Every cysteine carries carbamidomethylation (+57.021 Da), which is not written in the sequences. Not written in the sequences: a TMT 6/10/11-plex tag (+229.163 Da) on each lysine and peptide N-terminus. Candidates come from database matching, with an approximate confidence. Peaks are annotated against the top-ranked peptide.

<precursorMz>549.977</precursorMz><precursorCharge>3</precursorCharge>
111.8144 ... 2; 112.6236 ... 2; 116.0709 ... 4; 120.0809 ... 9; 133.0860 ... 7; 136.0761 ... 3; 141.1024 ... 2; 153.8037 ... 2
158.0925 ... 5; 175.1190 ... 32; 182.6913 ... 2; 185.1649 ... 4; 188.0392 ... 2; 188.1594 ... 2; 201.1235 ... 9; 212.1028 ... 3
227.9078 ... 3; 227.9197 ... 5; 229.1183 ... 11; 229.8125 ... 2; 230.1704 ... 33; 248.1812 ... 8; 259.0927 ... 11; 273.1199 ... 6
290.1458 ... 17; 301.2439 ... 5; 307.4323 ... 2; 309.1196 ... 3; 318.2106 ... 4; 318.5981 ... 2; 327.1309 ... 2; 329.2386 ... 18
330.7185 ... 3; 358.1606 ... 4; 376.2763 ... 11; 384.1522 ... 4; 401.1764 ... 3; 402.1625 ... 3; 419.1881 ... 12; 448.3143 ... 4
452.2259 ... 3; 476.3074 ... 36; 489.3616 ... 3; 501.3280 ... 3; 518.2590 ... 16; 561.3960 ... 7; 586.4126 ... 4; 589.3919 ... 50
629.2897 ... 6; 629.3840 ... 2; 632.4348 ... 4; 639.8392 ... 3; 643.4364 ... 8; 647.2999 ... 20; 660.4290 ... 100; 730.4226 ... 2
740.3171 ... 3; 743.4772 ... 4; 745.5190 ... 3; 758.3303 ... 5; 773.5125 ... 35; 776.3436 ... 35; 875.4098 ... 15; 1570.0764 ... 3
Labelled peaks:
120.0809: imm(F)
158.0925: y1-17
175.1190: y1
201.1235: int. VE-28
229.1183: int. VE
230.1704: intact tag
259.0927: int. EE
273.1199: y2-17
290.1458: y2
301.2439: a1
329.2386: b1
358.1606: int. VEE
401.1764: y3-18
402.1625: y3-17
419.1881: y3
448.3143: a2
476.3074: b2
518.2590: y4
561.3960: a3
589.3919: b3
629.2897: y5-18
632.4348: a4
647.2999: y5
660.4290: b4
745.5190: a5
758.3303: y6-18
773.5125: b5
776.3436: y6
875.4098: y7
Interpretation: VFLALVEEVEDR
Chance of being right: 0.99
Modified residues: only the fixed ones | Chemical formula: C72[13C]4H123N16[15N]O23 | Theoretical neutral mass: 1646.9082 Da | Bond coverage: 11 of 11 | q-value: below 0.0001 | Source protein: Protein unc-45 homolog A (UNC45A, Q9H3U1) | Species: Homo sapiens | Residues the ladder does not order: none

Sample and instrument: The sample analysed here came from Homo sapiens. Recorded for this sample: strain: HEK293; material: cell lysate; treatment: anti-myc co-immunoprecipitation (PMP22 bait); extract: anti-myc immunoprecipitate; method: TMT 6-plex, MudPIT LC-MS/MS. The proteins had been digested by trypsin. For these spectra the fragmentation method was HCD.